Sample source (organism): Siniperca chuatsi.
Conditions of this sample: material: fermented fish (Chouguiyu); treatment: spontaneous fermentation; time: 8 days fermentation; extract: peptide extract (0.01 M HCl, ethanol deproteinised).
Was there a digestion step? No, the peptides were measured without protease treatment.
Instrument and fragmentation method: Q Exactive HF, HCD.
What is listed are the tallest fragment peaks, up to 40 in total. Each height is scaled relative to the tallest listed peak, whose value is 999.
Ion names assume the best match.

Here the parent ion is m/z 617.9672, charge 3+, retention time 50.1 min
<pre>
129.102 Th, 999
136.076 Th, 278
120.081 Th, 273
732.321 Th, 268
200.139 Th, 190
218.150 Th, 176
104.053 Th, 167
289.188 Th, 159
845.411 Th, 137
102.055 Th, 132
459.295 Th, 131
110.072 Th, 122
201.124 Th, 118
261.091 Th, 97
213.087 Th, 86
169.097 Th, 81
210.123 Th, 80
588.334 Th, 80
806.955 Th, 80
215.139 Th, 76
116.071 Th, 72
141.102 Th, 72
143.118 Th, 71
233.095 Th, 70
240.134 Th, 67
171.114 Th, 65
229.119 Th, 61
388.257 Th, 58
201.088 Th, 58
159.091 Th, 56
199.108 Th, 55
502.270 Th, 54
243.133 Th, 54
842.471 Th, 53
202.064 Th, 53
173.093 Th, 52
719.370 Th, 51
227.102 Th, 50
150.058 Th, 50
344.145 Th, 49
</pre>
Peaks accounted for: 218.150 = y2, 289.188 = y3, 388.257 = y4, 459.295 = y5, 588.334 = y6, 719.370 = y7, 502.270 = b4, 732.321 = b6, 845.411 = b7, 200.139 = y2-H2O, 201.124 = y2-NH3, 344.145 = int IDD, 102.055 = imm E, 104.053 = imm M
Best candidate: KMEIDDLSSNMEAVAKA
Match probability: 0.99
Lower-ranked matches: none in contention
Molecular formula: C76H130N20O29S2
Theoretical neutral mass: 1850.8754 Da
Precursor mass error: +2.4 ppm
Share of listed intensity explained: 36%
Observed mass: 1850.880 Da
Order not fixed by the main ion series: K1-I4, S8-N10, K16-A17